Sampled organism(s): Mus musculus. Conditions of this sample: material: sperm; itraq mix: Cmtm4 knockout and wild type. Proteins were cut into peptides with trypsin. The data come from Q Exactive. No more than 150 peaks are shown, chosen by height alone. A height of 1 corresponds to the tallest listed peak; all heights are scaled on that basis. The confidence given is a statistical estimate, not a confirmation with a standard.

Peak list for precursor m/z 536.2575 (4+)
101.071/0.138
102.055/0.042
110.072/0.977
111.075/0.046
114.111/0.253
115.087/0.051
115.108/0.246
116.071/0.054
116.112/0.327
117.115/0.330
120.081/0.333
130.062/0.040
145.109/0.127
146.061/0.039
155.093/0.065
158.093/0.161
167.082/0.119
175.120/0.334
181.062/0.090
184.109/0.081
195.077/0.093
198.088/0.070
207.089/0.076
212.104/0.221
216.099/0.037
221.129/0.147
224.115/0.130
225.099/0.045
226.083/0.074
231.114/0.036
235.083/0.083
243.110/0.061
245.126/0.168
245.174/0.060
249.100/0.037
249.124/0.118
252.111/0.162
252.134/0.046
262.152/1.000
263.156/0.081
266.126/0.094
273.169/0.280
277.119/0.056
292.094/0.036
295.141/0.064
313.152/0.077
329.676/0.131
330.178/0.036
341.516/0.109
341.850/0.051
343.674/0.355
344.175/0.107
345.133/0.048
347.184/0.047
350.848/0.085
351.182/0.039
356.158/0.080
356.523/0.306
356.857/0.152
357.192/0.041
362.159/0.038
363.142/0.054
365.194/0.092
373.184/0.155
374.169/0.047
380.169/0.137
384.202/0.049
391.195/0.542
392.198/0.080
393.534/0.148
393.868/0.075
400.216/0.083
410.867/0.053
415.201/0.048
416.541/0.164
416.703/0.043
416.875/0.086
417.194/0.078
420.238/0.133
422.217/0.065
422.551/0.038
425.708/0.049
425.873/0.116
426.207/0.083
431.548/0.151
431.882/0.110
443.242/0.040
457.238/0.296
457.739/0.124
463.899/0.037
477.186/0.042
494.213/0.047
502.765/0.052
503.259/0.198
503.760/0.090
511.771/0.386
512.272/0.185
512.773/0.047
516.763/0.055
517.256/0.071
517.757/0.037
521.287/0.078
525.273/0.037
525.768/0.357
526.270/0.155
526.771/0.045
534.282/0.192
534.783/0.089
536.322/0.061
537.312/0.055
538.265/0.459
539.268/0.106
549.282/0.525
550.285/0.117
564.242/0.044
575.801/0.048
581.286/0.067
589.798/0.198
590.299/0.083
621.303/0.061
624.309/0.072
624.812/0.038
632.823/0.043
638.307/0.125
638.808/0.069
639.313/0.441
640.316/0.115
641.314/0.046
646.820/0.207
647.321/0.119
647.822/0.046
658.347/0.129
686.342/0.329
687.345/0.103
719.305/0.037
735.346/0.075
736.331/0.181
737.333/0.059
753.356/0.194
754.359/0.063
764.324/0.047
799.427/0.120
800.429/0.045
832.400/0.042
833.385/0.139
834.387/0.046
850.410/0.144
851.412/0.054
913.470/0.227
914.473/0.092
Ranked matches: {"(+144.10)-QFEHLNHQNPNTFESR": 0.90}
Modified residues: an iTRAQ 4-plex tag on the N-terminus
Elemental formula: C90[13C]3H136N29[15N]O29
Calculated mass: 2141.0160 Da
Error: -7.1 ppm
Share of listed intensity explained: 77%
Bonds covered: 15 of 15
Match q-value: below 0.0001
Residues the ladder does not order: none
Peaks accounted for:
- y_2, 262.152
- immonium H, 110.072
- y_3, 391.195
- b_3, 549.282
- y_4, 538.265
- y_5, 639.313
- b_7++, 525.768
- b_4++, 343.674
- y_1, 175.120
- immonium F, 120.081
- reporter ion, 117.115
- b_4, 686.342
- reporter ion, 116.112
- b_6++, 457.238
- b_1, 273.169
- reporter ion, 114.111
- reporter ion, 115.108
- b_6, 913.470
- int(NP), 212.104
- b_9++, 646.820
- b_8++, 589.798
- y_6, 753.356
- y_6-NH3, 736.331
- y_2-NH3, 245.126
- int(NH), 252.111
- y_1-NH3, 158.093
- y_3-H2O, 373.184
- b_7++ isotope, 526.270
- b_9+++, 431.548
- b_8+++, 393.534
- int(TF-CO), 221.129
- y_7, 850.410
- y_7-NH3, 833.385
- immonium Q, 101.071
- int(NHQ), 380.169
- b_2, 420.238
- int(NH-CO), 224.115
- a_4, 658.347
- cleaved tag, 145.109
- b_9-NH3++, 638.307
- b_6++ isotope, 457.739
- b_5, 799.427
- b_9++ isotope, 647.321
- int(TF), 249.124
- b_3 isotope, 550.285
- y_5 isotope, 640.316
- b_9+++ isotope, 431.882
- b_4++ isotope, 344.175
- y_4 isotope, 539.268
- b_4 isotope, 687.345
- int(HQ), 266.126
- b_6 isotope, 914.473
- int(HLN), 365.194
- b_7+++, 350.848
- b_8++ isotope, 590.299
- b_5++, 400.216
- int(NP-CO), 184.109
- y_2 isotope, 263.156
- y_3 isotope, 392.198
- a_3, 521.287
- y_7-NH3++, 417.194
- int(PNT), 313.152
- b_8+++ isotope, 393.868
- y_6-H2O, 735.346
- b_7-NH3++, 517.256
- int(NT-H2O), 198.088
- b_9-NH3++ isotope, 638.808
- b_8-NH3++, 581.286
- int(PNT-H2O), 295.141
- y_6 isotope, 754.359
- int(QN), 243.110
- y_5-H2O, 621.303
- a_1, 245.174
- y_6-NH3 isotope, 737.333
- int(FE), 277.119
- b_7-H2O++, 516.763
- y_7 isotope, 851.412
- y_7++, 425.708
- y_3-NH3, 374.169
- int(NHQN), 494.213
- y_5 2nd isotope, 641.314
- b_9++ 2nd isotope, 647.822
- y_7-NH3 isotope, 834.387
- immonium H isotope, 111.075
- b_5 isotope, 800.429
- b_7++ 2nd isotope, 526.771
- y_7-H2O++, 416.703
- immonium E, 102.055
- y_7-H2O, 832.400
- b_7+++ isotope, 351.182
- b_7-NH3++ isotope, 517.757
- b_10+++, 463.899
- int(NT), 216.099
- int(TF-H2O), 231.114